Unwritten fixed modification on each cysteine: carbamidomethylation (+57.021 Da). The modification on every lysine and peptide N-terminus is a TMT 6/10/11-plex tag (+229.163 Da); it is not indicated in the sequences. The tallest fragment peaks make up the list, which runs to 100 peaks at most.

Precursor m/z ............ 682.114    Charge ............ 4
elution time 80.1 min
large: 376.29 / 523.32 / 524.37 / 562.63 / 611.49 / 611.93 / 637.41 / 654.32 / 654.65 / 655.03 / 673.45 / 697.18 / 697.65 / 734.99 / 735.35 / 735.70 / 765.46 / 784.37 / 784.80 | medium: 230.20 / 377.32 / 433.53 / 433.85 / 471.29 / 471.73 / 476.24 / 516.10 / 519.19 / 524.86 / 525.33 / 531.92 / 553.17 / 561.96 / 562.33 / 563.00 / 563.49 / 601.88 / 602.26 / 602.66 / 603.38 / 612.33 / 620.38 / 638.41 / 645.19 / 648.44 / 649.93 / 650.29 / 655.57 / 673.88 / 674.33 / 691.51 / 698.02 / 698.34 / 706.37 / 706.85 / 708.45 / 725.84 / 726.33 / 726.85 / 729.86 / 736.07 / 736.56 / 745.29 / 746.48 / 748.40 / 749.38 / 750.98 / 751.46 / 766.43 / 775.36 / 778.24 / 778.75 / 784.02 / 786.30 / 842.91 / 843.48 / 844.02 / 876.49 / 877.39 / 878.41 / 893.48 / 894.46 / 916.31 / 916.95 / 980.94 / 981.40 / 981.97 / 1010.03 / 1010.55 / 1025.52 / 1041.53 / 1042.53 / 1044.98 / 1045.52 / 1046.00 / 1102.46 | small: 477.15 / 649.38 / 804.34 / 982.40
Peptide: MDAQEHKLCLFEGANFK
Confidence: 99%
Chemical formula: C113[13C]12H196N27[15N]3O33S2
Calculated monoisotopic mass: 2724.4336 Da
Intensity explained: 51%
Backbone bonds with an ion: 13 of 16
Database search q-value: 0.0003
Protein: Beta-crystallin B1 (CRYBB1, P07318)
Protein positions: 145-161
Species: Bos taurus
Neutral mass: 2724.427 Da
Explained peaks: y1 = 376.29; y1 iso1 = 377.32; b6++ or b8+++ = 471.29; b2 = 476.24; b2 iso1 = 477.15; y2 = 523.32; b9+++ = 524.86; b10+++ = 562.63; b11+++ = 611.49; y3-NH3 = 620.38; y3 = 637.41; y3 iso1 = 638.41; b7++ = 649.93; b12+++ = 654.65; b13+++ = 673.45; b14+++ = 697.18; b8++ = 706.37; y4 = 708.45; b15+++ = 735.35; y5-NH3 = 748.40; y15+++ = 750.98; y5 = 765.46; y5 iso1 = 766.43; b16+++ = 784.37; b5-H2O or b9++ = 786.30; b5 = 804.34; b10++ = 842.91; y6-H2O = 876.49; y11++ = 893.48; y6 = 894.46; b11++ = 916.95; b12++ = 981.40; y7 = 1041.53; y7 iso1 = 1042.53; b14++ = 1045.52

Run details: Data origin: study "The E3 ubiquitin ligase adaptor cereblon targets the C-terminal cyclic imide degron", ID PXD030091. Species in the dataset: Homo sapiens and Bos taurus. Experimental condition: material: eye lens; extract: tryptic peptides, high-pH reversed-phase fraction; fraction: 4. The proteins were cleaved with trypsin. Instrument: Orbitrap Fusion Lumos; fragmentation: CID. Fragment tolerance: 0.5 m/z.